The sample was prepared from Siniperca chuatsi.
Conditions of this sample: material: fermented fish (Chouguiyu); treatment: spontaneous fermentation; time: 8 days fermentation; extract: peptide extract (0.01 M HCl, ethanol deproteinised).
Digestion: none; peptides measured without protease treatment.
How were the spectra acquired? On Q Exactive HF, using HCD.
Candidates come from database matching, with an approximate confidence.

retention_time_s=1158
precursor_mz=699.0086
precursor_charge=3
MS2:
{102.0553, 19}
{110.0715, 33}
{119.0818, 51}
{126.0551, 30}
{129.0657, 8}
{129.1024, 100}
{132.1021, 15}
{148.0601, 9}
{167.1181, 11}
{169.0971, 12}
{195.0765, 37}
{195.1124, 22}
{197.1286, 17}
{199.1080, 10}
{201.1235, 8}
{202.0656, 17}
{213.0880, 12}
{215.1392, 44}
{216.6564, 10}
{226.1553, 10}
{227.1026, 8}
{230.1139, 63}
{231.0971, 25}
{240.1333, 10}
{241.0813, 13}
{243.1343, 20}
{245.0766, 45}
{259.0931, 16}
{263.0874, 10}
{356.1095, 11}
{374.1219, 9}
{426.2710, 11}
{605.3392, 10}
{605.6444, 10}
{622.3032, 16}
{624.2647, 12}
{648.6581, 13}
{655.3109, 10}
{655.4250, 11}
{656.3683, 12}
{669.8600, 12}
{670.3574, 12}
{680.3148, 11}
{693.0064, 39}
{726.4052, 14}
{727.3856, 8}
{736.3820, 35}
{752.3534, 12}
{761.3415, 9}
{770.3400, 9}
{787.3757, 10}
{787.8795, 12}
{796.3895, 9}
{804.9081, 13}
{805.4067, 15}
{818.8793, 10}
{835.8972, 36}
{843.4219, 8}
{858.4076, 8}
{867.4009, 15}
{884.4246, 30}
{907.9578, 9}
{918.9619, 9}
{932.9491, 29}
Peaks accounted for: 263.0874 = y2, 736.3820 = y12(2+), 804.9081 = y13(2+), 918.9619 = y15(2+), 259.0931 = b2, 374.1219 = b3, 624.2647 = b5, 796.3895 = b13(2+), 245.0766 = y2-18, 727.3856 = y12-18(2+), 241.0813 = b2-18, 356.1095 = b3-18, 787.3757 = b13-18(2+), 787.8795 = b13-17(2+), 907.9578 = b15-18(2+), 102.0553 = a1, 231.0971 = a2, 693.0064 = prec-18(3+), 110.0715 = imm. H, 805.4067 = y13(2+) isotope
Suggested sequence: EEDIHPRNPPKYDKIED
Est. probability: 90%
Close rivals: none
Formula: C91H139N25O32 | Monoisotopic mass: 2094.0018 Da | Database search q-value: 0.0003 | Residues whose order the peaks leave open: P6-D13, K14-I15, E16-D17